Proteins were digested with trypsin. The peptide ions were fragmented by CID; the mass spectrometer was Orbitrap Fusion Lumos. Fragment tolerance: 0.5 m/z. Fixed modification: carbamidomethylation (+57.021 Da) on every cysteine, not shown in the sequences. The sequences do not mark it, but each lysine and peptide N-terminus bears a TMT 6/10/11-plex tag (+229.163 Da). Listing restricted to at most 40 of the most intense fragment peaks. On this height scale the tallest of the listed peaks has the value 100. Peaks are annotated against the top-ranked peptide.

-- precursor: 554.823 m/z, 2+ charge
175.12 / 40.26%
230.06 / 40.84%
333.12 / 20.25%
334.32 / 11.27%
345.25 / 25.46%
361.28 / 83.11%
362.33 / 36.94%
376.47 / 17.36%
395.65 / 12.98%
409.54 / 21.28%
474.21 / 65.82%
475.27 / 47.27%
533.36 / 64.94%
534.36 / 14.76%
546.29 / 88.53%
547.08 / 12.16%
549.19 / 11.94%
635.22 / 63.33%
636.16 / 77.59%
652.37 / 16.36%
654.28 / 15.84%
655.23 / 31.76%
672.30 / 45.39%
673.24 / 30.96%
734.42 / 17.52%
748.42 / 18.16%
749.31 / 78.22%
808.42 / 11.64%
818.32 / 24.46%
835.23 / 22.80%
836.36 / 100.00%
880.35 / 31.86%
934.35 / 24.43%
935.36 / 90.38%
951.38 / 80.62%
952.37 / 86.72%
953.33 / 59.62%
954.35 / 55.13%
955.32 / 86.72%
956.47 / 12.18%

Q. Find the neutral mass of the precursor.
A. It is 1107.631 Da, since (m/z − 1.00728) × 2 gives that value.

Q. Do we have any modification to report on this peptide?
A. Modifications to report: none.

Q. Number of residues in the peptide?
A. The peptide has 7 residues.

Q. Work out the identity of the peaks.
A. 175.12 (y1); 333.12 (a1); 361.28 (b1); 474.21 (b2); 635.22 (y5); 654.28 (b4-H2O); 672.30 (b4); 748.42 (y6); 835.23 (b5); 934.35 (b6)

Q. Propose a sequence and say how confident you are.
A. MLPTYVR (prob. 99%)

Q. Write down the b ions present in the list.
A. b1, b2, b4, b5 and b6.